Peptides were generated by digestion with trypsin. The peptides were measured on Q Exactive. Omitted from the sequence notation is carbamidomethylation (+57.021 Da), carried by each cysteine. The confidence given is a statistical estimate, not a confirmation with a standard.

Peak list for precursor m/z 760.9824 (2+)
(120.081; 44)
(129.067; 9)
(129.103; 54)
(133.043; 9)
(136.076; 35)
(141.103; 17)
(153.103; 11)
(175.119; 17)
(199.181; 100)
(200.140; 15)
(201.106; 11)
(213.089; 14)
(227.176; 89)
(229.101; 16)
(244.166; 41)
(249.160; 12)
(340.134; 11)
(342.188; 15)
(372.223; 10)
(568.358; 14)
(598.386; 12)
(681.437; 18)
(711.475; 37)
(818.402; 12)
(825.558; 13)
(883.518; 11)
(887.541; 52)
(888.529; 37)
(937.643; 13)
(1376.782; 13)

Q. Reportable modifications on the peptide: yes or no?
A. No.

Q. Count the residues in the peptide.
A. A total of 13 residues.

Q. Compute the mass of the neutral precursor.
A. With 1.00728 as the proton mass, (m/z − 1.00728) × 2 = 1519.950 Da.

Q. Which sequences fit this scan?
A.
1. ILEPMLLLLLQPK [confident]

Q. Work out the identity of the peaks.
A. 129.103 (y1-18) | 199.181 (a2) | 227.176 (b2) | 244.166 (y2) | 372.223 (y3) | 598.386 (y5) | 681.437 (int(PMLLLL)) | 711.475 (y6) | 937.643 (y8)

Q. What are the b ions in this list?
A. b2.

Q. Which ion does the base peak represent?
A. The m/z 199.181 peak is a2, meaning the first 2 residues (IL), charge 1+, minus CO.